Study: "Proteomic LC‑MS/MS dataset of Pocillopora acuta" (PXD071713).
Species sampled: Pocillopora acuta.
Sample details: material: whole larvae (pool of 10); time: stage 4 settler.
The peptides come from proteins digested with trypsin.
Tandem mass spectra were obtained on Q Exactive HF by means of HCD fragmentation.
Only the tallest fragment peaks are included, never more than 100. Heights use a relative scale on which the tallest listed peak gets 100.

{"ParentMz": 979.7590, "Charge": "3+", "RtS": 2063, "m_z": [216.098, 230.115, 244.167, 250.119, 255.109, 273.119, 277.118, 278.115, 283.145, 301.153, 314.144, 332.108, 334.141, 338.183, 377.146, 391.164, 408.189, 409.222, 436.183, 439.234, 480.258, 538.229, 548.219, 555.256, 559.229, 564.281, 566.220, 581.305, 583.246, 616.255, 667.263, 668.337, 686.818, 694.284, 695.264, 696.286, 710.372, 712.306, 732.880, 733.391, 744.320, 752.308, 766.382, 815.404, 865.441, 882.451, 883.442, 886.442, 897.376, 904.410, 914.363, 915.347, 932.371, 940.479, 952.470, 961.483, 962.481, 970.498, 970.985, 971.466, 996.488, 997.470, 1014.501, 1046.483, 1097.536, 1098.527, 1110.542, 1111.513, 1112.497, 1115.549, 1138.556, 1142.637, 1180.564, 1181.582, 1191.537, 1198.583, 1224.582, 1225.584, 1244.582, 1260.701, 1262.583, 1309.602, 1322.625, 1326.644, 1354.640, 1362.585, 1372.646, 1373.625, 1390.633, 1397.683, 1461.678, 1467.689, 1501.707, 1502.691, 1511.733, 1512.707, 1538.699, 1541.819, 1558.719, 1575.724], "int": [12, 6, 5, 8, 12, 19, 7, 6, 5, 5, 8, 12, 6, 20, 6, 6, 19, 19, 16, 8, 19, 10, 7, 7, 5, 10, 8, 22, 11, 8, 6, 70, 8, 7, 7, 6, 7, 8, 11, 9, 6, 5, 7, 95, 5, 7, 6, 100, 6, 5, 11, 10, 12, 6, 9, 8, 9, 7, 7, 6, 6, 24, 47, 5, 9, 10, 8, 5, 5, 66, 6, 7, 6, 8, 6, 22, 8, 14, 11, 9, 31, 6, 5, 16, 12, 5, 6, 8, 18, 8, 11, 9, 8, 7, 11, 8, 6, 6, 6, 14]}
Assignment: GTNYFEGYSEDVNAQM[Oxidation]TQAFSTAAYR (0.99)
Modifications: oxidation on M16
Calculated monoisotopic mass: 2936.2559 Da
Error: -0.3 ppm
Cleavages seen: 17 of 25
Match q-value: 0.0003
Order taken from the database: G1-N3, E6-Y8, S9-V12, Y25-R26
Assignments: 216.10 = int. TN; 230.12 = int. TQ; 250.12 = int. NY-28; 255.11 = b3-18; 273.12 = b3; 277.12 = int. FE; 278.12 = int. NY; 301.15 = int. TQA; 314.14 = int. NAQ; 332.11 = int. SED; 334.14 = int. FEG; 338.18 = y2; 377.15 = int. QM[Oxidation]T; 408.19 = a4; 409.22 = y3; 436.18 = b4; 480.26 = y4; 555.26 = a5; 564.28 = y5-17; 566.22 = b5-17; 581.31 = y5; 583.25 = b5; 668.34 = y6; 686.82 = y12-18(2+); 694.28 = b6-18; 695.26 = b6-17; 815.40 = y7; 886.44 = y8; 914.36 = b8-18; 915.35 = b8-17; 932.37 = b8; 996.49 = y9-18; 997.47 = y9-17; 1014.50 = y9; 1097.54 = y10-18; 1098.53 = y10-17; 1115.55 = y10; 1198.58 = y11-64; 1244.58 = y11-18; 1262.58 = y11; 1326.64 = y12-64; 1373.63 = y12-17; 1390.63 = y12; 1397.68 = y13-64; 1461.68 = y13; 1511.73 = y14-64; 1575.72 = y14